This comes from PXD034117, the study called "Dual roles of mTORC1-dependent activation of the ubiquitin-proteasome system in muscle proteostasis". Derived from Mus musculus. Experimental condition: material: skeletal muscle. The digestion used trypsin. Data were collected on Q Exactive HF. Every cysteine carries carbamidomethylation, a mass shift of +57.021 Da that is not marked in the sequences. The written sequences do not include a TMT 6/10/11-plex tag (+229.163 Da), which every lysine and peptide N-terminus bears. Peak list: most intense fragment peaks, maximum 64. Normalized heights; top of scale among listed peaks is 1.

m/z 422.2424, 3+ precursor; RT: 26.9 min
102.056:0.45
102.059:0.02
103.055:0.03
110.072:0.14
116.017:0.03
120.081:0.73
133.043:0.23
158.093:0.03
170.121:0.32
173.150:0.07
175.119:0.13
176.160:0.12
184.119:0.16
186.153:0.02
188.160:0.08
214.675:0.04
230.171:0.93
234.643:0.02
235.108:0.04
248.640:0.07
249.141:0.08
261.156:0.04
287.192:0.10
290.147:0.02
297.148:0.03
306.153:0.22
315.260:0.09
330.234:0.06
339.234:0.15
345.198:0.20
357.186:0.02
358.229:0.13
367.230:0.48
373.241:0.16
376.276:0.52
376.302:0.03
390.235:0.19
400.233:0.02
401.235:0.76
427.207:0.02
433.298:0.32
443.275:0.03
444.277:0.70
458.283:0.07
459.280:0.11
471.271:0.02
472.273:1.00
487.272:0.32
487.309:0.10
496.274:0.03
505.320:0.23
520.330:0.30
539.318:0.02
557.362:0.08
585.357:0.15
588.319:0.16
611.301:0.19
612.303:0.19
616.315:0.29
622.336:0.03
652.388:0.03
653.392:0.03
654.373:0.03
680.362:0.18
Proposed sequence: GNAICSGK
Confidence: confident
Modifications: only the fixed ones; Error: +3.4 ppm; Explained intensity: 47%; From protein: Titin (Ttn, A2ASS6); Position in protein: 1373-1380; Neutral mass: 1263.705 Da; Residues whose order the peaks leave open: none
Fragment assignments:
y1 376.276
y2 433.298
y3 520.330
y4 680.362
b1 287.192
b2 401.235
b3 472.273
b4 585.357
a2 373.241
a3 444.277
a4 557.362
immonium C(cam) 133.043
tag ion 230.171